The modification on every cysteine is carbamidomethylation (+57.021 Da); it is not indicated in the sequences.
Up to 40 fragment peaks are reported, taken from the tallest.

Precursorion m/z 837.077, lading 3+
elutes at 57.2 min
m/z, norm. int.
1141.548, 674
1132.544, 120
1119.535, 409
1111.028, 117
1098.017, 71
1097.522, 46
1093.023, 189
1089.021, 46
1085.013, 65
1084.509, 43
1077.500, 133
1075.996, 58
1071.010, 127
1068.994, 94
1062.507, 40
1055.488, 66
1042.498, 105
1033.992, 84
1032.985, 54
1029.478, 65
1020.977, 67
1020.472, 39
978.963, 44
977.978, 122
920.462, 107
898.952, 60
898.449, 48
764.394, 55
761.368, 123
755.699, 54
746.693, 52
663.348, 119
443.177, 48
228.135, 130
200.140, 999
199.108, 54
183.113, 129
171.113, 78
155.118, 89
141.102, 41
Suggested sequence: NIPTEDLENLENLVLTPYQQK and a calcium ion in place of two protons (+37.947 Da), position not fixed by the fragments
Est. probability: 40%
Competing matches: anything else, 60%
Observed mass: 2508.209 Da
Fragment assignments: y(5)+ at 663.348, y(6)+ +T at 764.394, y(15)++ at 920.462, y(16)++ +D at 977.978, y(17)++ +E at 1042.498, y(18)++ +T at 1093.023, y(19)++ +P at 1141.548, y(19)+++ at 761.368, b(2)+ +NI at 228.135, y(17)-NH3++ at 1033.992, y(18)-NH3++ at 1084.509, y(19)-H2O++ at 1132.544, a(2)+ at 200.140, int(PT-CO) at 171.113, int(PT) at 199.108, int(PTED) at 443.177, y(18)-NH3++ iso1 at 1085.013

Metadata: The origin of the sample is Prevotella intermedia ATCC 25611 = DSM 20706. Sample details: strain: ATCC 25611. Protease for the digest: trypsin. Measured on Orbitrap Fusion Lumos.